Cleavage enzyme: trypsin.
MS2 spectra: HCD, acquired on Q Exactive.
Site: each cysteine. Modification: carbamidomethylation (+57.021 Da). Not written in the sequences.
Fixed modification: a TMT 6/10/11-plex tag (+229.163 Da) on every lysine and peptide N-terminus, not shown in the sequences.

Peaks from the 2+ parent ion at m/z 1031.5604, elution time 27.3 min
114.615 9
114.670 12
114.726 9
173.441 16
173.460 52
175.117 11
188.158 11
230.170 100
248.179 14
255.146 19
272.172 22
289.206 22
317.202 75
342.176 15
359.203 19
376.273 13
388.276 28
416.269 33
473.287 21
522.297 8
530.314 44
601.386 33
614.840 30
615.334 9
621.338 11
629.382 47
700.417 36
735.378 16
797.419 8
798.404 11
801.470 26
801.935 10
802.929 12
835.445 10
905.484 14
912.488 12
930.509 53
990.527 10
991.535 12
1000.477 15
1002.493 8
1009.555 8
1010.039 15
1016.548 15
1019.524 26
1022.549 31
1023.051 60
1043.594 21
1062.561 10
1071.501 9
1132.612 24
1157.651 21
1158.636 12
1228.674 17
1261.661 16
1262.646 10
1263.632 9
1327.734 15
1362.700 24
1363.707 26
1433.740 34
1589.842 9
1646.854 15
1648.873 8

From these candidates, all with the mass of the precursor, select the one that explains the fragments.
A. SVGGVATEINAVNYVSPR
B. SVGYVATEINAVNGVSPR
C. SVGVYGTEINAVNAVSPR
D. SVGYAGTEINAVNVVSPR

The answer is SVGGVATEINAVNYVSPR, option A. b and y ions matched in the spectrum: 25 for A, 8 for B, 9 for C and 8 for D.

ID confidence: near certain
Interpreted peaks: 175.117 -> y1; 230.170 -> tag ion; 255.146 -> y2-NH3; 272.172 -> y2; 289.206 -> a1; 317.202 -> b1; 342.176 -> y3-NH3; 359.203 -> y3; 388.276 -> a2; 416.269 -> b2; 473.287 -> b3; 530.314 -> b4; 601.386 -> a5; 621.338 -> y5; 629.382 -> b5; 700.417 -> b6; 735.378 -> y6; 801.470 -> b7; 905.484 -> y8; 912.488 -> b8-H2O; 930.509 -> b8; 1002.493 -> y9-NH3; 1019.524 -> y9; 1022.549 -> precursor-H2O²⁺; 1023.051 -> precursor-NH3²⁺; 1043.594 -> b9; 1132.612 -> y10; 1157.651 -> b10; 1228.674 -> b11; 1261.661 -> y11; 1327.734 -> b12; 1362.700 -> y12; 1363.707 -> y12+i; 1433.740 -> y13; 1589.842 -> y15; 1646.854 -> y16